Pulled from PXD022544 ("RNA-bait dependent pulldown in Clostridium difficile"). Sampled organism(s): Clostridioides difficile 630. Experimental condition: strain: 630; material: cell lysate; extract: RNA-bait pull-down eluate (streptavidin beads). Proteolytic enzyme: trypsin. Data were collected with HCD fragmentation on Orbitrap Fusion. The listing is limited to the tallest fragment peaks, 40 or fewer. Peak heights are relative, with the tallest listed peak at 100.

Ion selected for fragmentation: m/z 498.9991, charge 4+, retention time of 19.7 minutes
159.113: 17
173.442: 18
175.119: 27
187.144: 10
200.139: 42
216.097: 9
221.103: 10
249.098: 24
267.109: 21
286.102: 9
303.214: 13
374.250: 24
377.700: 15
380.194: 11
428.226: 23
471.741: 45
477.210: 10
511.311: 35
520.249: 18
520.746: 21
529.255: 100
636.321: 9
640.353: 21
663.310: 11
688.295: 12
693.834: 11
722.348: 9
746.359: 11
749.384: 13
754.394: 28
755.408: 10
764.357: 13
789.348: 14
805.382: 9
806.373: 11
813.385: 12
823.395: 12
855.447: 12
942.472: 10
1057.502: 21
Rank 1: NIEHLDTIDSTNEHAKR
Confidence in the match: firm, 99%
PTMs: none | Elemental formula: C82H133N27O31 | Calculated mass: 1991.9661 Da | Intensity explained: 79% | Backbone bonds with an ion: 12 of 16 | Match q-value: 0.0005 | Precursor neutral mass: 1991.967 Da | Residues whose order the peaks leave open: N1-L5
Annotated peaks:
529.26  y9^2
471.74  y8^2
200.14  a2
511.31  y4
754.39  y6
175.12  y1
249.10  int EH-H2O
374.25  y3
428.23  y7^2
640.35  y5
1057.50  y9
267.11  int EH
520.75  y9-NH3^2
520.25  y9-H2O^2
377.70  y6^2
303.21  y2
823.40  b7
855.45  y7
806.37  b7-NH3
380.19  int IEH
693.83  y12^2
477.21  b4-NH3
942.47  y8
636.32  y11^2
805.38  b7-H2O
216.10  int TN
722.35  b6